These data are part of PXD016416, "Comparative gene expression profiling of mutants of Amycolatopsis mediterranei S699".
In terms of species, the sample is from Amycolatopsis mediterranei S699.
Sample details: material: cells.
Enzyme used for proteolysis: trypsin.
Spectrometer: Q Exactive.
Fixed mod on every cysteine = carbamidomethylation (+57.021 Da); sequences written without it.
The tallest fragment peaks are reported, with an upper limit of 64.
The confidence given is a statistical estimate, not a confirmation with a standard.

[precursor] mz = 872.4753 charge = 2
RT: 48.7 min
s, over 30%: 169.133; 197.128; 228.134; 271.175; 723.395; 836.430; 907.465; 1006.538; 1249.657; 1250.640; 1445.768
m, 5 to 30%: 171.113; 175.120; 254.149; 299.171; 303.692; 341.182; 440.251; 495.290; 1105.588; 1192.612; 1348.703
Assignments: 169.133 [int(PV-CO)], 171.113 [b2], 175.120 [y1], 197.128 [int(PV)], 228.134 [b3], 254.149 [int(PVG)], 271.175 [a4], 299.171 [b4], 341.182 [int(PVGS)], 440.251 [int(PVGSV)], 495.290 [b6], 723.395 [y15++], 836.430 [y8], 907.465 [y9], 1006.538 [y10], 1105.588 [y11], 1192.612 [y12], 1249.657 [y13], 1348.703 [y14], 1445.768 [y15]
Shortlist:
- GLGAPVGSVVAGSAAFVER: confident, 99%
PTMs: none
Formula: C77H126N22O24
Calculated mass: 1742.9315 Da
Bonds covered: 11 of 18
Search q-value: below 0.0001
Protein match: Threonine aldolase (RAM_46545, A0A9R0UE97)
Residues: 209-227
Species: Amycolatopsis mediterranei
Stretches of unproven order: G1-L2, G12-E18